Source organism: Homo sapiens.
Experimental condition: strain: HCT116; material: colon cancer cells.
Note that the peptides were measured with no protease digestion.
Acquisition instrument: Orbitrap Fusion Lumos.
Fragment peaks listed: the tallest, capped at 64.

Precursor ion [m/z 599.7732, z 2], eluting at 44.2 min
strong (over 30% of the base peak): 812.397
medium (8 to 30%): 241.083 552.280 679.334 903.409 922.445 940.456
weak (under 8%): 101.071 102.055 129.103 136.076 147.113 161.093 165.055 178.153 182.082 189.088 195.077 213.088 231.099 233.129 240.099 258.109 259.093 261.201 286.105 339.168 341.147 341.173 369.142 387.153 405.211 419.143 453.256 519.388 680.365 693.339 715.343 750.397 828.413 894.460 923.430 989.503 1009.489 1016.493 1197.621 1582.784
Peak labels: immonium Q 101.071 | a1+ 102.055 | immonium Y 136.076 | a2+ 231.099 | EQ-H2O internal 240.099 | b2-H2O+ 241.083 | EQ internal 258.109 | b2+ 259.093 | b3-H2O+ 369.142 | b3+ 387.153 | y3+ 405.211 | y4+ 552.280 | PYFRE internal 693.339 | y5+ 715.343 | y6+ 812.397 | y7-H2O+ 922.445 | y7-NH3+ 923.430 | y7+ 940.456
Hits:
#1 EEQPYFRET (99%)
PTMs: none
Theoretical neutral mass: 1197.5302 Da
Bond coverage: 5 of 8
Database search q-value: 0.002
Source protein: Zinc finger protein 652 (ZNF652, Q9Y2D9)
Protein positions: 76-84
Measured neutral mass: 1197.532 Da
Another precursor seems to contribute: TSDDVKEQIY, 2+, precursor 599.28. Ions: y1+ 182.082 | b2+ 189.088 | b4+ 419.143 | y5+ 680.365 | y7+ 894.460 | b8+ 903.409 | y8+ 1009.489 | b9+ 1016.493